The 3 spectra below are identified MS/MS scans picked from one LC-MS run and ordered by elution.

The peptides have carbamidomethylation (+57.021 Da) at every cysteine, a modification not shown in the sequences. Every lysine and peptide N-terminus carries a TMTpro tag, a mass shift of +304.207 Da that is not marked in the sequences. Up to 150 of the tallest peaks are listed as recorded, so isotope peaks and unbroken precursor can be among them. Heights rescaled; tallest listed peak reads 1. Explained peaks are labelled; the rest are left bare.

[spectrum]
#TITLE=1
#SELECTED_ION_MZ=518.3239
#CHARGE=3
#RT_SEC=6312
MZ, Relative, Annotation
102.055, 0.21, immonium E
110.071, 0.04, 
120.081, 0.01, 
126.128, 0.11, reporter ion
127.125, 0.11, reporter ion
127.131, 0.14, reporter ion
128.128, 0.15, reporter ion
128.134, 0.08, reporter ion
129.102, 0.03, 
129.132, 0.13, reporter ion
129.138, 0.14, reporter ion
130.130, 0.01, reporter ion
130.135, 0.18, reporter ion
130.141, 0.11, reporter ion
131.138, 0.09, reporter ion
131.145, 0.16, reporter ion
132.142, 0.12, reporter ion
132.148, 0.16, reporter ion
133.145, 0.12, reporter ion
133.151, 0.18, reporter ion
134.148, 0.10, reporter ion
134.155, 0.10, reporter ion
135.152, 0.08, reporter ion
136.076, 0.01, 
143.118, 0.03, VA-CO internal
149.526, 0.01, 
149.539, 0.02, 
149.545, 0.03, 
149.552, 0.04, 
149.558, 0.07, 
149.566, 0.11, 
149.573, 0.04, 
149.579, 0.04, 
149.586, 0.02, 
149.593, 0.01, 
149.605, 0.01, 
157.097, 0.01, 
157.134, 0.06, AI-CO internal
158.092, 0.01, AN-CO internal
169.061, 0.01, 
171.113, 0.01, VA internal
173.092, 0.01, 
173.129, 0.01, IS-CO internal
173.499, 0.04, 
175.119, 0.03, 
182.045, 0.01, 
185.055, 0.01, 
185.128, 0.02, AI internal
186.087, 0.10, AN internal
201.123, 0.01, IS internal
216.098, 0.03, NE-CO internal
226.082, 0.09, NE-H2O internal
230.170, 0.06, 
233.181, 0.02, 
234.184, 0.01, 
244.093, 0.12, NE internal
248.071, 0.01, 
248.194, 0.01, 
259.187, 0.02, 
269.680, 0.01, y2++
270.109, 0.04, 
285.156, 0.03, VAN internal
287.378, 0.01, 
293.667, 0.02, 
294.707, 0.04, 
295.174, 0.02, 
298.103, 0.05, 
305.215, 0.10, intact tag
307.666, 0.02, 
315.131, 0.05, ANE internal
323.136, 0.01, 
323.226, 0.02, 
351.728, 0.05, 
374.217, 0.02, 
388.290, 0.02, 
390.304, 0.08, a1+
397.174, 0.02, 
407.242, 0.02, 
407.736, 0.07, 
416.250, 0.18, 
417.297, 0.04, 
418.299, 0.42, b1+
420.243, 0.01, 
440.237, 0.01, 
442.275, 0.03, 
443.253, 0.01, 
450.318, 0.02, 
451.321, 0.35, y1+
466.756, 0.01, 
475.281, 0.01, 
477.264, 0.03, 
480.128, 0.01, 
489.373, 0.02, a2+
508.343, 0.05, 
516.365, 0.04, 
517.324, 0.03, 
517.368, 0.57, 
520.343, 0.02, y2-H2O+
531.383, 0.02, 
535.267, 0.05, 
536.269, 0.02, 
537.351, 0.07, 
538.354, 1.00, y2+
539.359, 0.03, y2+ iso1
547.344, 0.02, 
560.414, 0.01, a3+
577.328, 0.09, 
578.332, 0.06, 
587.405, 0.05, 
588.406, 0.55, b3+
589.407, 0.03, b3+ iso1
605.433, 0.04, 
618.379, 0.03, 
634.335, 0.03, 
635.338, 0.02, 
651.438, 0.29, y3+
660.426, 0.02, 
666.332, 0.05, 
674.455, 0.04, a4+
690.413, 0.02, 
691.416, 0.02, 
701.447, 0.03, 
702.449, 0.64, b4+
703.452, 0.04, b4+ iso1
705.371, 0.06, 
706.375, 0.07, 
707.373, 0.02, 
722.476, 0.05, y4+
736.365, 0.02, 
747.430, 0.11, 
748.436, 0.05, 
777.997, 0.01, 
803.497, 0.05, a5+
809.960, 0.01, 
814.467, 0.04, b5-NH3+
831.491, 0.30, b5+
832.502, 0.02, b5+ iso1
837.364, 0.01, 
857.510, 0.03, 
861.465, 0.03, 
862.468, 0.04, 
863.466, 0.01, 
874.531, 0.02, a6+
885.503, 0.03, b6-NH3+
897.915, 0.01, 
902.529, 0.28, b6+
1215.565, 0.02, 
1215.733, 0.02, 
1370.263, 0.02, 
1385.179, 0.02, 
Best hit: IVANEAISK (high)
Precursor mass error: +1.1 ppm
Bond coverage: 7 of 8
Measured neutral mass: 1551.950 Da
Probable co-eluting peptide: SAGGIGVAVSCIR, charge 3, m/z 517.63; its peaks: y1+ 175.119, y4+ 535.267, b4+ 577.328, y5+ 634.335, b5+ 690.413, y6+ 705.371, b6+ 747.430, y8+ 861.465

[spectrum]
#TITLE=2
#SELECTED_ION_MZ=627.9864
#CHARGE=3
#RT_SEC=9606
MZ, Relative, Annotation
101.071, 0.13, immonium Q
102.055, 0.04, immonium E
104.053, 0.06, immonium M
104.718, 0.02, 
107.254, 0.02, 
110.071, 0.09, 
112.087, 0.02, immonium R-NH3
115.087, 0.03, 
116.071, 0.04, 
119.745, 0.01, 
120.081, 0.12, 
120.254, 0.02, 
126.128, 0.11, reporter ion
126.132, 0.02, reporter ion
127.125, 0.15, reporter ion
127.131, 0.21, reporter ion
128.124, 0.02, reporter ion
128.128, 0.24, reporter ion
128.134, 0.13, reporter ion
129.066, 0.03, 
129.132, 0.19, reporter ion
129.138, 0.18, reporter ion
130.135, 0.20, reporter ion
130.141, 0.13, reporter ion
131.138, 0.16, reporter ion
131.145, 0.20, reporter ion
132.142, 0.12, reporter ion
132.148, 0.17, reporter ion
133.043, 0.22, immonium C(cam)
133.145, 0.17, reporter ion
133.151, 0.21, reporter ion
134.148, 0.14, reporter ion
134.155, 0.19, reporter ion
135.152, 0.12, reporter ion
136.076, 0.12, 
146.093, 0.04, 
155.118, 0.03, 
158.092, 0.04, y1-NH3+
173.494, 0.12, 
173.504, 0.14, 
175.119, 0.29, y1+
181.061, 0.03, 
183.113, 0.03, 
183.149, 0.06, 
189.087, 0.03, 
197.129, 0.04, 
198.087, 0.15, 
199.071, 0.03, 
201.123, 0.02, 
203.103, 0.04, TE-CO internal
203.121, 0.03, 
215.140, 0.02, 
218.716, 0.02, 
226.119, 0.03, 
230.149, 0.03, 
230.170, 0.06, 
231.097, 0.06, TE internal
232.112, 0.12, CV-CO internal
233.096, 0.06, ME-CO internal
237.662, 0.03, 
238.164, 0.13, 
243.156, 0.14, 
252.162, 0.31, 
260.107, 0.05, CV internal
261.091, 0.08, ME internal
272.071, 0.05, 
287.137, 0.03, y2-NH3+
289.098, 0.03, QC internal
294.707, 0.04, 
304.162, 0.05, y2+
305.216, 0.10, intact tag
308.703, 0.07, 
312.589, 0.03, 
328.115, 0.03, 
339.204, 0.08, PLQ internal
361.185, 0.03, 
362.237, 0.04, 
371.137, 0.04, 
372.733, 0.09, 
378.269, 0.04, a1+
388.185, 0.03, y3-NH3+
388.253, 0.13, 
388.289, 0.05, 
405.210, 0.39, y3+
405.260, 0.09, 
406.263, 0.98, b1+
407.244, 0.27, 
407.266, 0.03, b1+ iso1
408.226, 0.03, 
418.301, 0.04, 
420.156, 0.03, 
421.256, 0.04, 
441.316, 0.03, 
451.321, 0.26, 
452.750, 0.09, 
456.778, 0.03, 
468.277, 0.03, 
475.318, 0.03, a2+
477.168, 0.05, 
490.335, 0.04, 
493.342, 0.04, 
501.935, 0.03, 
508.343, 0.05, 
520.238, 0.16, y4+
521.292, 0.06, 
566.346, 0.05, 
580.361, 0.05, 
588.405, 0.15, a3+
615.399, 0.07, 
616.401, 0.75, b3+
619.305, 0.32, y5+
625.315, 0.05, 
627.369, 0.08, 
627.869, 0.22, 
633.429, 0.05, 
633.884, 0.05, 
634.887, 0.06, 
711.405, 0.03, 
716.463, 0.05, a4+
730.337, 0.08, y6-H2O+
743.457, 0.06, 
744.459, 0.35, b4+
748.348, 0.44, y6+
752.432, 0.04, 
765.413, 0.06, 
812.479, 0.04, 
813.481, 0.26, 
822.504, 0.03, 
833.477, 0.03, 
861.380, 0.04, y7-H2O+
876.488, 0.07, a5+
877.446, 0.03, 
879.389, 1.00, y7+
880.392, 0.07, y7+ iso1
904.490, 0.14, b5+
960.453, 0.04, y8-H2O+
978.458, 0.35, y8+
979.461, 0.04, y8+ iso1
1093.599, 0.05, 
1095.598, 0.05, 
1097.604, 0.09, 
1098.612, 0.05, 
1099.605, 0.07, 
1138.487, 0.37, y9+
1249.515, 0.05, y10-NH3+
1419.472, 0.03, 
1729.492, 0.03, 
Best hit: TPLQCVMEVDTER (high)
Precursor mass error: +4.1 ppm
Bond coverage: 11 of 12
Protein's organism: Mus musculus
Measured neutral mass: 1880.937 Da

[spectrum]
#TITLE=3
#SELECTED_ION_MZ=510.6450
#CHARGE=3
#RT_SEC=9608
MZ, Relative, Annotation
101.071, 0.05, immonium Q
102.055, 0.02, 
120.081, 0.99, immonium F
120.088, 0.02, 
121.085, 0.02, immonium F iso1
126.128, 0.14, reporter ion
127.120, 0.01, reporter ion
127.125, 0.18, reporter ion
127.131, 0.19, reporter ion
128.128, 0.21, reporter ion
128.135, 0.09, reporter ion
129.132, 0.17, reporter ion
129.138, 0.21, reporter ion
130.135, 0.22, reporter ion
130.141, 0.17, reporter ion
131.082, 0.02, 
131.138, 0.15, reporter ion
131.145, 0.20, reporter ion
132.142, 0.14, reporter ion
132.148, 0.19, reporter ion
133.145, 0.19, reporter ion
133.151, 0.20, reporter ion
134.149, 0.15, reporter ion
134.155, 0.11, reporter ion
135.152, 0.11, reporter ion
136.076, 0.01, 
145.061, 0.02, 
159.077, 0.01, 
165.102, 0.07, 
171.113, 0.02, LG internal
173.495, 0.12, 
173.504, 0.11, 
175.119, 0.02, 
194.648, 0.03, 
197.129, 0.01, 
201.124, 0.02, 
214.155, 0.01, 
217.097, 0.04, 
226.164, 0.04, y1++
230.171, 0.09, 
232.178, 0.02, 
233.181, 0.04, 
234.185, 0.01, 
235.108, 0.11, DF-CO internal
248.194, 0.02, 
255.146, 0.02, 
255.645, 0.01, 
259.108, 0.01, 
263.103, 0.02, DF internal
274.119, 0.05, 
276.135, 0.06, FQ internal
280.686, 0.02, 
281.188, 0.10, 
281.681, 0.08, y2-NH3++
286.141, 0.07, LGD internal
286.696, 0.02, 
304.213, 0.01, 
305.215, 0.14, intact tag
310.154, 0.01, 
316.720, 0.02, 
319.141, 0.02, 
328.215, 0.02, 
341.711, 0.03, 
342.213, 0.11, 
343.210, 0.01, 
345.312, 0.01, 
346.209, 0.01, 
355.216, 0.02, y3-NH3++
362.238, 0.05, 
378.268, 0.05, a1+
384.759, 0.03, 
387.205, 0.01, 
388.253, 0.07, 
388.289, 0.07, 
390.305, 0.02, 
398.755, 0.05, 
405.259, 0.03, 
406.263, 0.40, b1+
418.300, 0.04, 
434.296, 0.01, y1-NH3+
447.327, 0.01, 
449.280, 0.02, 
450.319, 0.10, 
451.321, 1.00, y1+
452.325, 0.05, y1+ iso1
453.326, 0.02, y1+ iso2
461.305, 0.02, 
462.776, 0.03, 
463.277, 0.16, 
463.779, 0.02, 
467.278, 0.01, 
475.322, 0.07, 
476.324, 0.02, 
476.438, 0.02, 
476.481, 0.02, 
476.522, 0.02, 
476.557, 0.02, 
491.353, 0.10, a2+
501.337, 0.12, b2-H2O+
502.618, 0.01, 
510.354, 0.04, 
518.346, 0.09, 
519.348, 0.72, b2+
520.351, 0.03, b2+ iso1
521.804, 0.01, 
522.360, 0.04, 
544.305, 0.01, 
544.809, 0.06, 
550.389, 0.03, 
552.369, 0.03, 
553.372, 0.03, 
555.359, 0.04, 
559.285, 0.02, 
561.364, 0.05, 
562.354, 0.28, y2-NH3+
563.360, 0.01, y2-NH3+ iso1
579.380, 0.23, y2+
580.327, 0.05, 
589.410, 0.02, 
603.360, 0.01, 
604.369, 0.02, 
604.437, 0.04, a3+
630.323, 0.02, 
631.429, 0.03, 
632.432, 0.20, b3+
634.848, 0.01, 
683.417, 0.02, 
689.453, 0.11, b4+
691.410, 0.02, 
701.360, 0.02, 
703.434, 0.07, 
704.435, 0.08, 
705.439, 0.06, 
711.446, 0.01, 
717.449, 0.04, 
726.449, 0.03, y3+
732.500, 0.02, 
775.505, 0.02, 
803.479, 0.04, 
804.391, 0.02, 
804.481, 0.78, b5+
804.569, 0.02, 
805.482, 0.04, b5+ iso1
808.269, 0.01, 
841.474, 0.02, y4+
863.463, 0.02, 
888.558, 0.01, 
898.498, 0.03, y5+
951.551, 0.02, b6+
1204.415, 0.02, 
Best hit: TILGDFQK (high)
Precursor mass error: +1.4 ppm
Bond coverage: 7 of 7
Protein's organism: Mus musculus
Measured neutral mass: 1528.913 Da

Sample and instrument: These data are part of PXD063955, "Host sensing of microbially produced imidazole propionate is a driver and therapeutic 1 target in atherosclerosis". Sample: Mus musculus. Digest: trypsin. Spectra were recorded on Orbitrap Fusion using HCD fragmentation.